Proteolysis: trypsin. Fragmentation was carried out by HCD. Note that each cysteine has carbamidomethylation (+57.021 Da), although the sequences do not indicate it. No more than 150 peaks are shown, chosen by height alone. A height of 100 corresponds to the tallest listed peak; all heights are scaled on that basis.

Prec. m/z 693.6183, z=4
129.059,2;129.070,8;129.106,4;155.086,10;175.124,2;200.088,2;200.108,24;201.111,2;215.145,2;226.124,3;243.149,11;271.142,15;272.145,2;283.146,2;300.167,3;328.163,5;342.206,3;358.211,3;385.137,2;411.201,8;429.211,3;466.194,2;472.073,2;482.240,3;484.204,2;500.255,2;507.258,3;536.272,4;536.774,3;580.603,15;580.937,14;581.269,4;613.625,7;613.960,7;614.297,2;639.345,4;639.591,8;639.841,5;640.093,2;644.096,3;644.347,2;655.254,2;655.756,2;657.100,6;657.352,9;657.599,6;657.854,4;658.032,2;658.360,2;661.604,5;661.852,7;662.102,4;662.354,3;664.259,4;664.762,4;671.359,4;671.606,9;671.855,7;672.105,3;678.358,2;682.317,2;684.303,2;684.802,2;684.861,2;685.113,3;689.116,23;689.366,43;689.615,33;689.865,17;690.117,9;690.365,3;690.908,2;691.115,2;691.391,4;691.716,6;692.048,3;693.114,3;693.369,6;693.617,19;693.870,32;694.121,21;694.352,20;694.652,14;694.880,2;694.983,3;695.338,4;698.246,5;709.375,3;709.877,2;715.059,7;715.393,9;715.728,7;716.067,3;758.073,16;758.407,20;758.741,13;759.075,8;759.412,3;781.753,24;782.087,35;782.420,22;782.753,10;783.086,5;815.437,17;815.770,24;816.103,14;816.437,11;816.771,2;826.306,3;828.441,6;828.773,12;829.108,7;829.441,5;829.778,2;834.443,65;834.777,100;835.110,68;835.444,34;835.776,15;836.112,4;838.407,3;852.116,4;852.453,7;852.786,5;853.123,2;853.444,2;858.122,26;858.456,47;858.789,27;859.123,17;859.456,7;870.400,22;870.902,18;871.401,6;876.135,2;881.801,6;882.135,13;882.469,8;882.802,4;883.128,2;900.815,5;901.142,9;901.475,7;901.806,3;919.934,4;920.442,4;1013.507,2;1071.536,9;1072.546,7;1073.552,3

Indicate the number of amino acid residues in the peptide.
Number of residues: 28.

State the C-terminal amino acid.
Lysine, symbol K.

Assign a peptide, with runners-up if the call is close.
AGAAGTAEATARLNVFAKPEATEVSPNK (confidence 99%)

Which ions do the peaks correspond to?
243.15 is y2-H2O, 271.14 is b4, 272.15 is b4 13C, 300.17 is a5, 328.16 is b5, 358.21 is y3, 411.20 is b6-H2O, 429.21 is b6, 482.24 is b7-H2O, 500.26 is b7, 536.27 is y10²⁺, 536.77 is y10²⁺ 13C, 661.60 is y26⁴⁺, 661.85 is y26⁴⁺ 13C, 662.10 is y26⁴⁺ 13C2, 662.35 is y26⁴⁺ 13C3, 682.32 is b9-H2O, 689.12 is precursor-H2O⁴⁺, 689.37 is precursor-NH3⁴⁺, 689.62 is precursor-NH3⁴⁺ 13C, 689.87 is precursor-NH3⁴⁺ 13C2, 690.12 is precursor-NH3⁴⁺ 13C3, 693.62 is precursor⁴⁺, 693.87 is precursor⁴⁺ 13C, 694.12 is precursor⁴⁺ 13C2, 709.38 is y13²⁺, 709.88 is y13²⁺ 13C, 715.06 is y20³⁺, 715.39 is y20³⁺ 13C, 715.73 is y20³⁺ 13C2, 716.07 is y20³⁺ 13C3, 758.07 is y21³⁺, 758.41 is y21³⁺ 13C, 758.74 is y21³⁺ 13C2, 759.08 is y21³⁺ 13C3, 781.75 is y22³⁺, 782.09 is y22³⁺ 13C, 782.42 is y22³⁺ 13C2, 782.75 is y22³⁺ 13C3, 815.44 is y23³⁺, 815.77 is y23³⁺ 13C, 816.10 is y23³⁺ 13C2, 816.44 is y23³⁺ 13C3, 834.44 is y24³⁺, 834.78 is y24³⁺ 13C, 835.11 is y24³⁺ 13C2, 835.44 is y24³⁺ 13C3, 858.12 is y25³⁺, 858.46 is y25³⁺ 13C, 858.79 is y25³⁺ 13C2, 859.12 is y25³⁺ 13C3, 881.80 is y26³⁺, 882.14 is y26³⁺ 13C, 882.47 is y26³⁺ 13C2, 882.80 is y26³⁺ 13C3, 900.82 is y27³⁺, 901.14 is y27³⁺ 13C, 901.48 is y27³⁺ 13C2, 901.81 is y27³⁺ 13C3, 1071.54 is y10, 1072.55 is y10 13C, 1073.55 is y10 13C2